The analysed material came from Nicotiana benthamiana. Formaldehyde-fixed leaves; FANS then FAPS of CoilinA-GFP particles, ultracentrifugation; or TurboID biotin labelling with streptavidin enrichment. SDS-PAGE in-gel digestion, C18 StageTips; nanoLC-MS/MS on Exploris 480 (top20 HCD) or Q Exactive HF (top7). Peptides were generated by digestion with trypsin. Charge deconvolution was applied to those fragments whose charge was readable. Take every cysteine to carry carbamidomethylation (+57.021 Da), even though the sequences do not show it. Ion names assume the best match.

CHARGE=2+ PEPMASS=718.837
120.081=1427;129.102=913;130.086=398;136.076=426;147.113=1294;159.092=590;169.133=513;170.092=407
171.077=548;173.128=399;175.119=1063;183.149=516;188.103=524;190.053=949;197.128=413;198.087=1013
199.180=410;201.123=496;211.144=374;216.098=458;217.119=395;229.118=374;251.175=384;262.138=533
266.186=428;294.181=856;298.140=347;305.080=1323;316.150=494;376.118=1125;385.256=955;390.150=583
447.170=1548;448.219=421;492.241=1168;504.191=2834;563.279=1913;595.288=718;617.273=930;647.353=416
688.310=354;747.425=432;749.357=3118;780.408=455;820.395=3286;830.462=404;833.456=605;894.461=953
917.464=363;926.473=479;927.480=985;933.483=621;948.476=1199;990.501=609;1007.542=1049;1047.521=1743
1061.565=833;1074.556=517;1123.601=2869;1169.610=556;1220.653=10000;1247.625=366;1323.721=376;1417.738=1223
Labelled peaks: 175.119 [y(1) +R], 385.256 [y(3) +PL], 647.353 [y(5) +FD], 833.456 [y(7) +SV], 948.476 [y(8) +D], 1061.565 [y(9) +L], 1247.625 [y(11) +DA], 190.053 [b(1) +[Acetyl]-M[Oxidation]], 305.080 [b(2) +D], 376.118 [b(3) +A], 120.081 [Imm-F]
Peptide: [Acetyl]-M[Oxidation]DALDSVFDPLR - 99%
Mods: acetylation on the N-terminus and oxidation on M1
Chemical formula: C62H97N15O22S
Matched intensity: 16%
Bond coverage: 8 of 11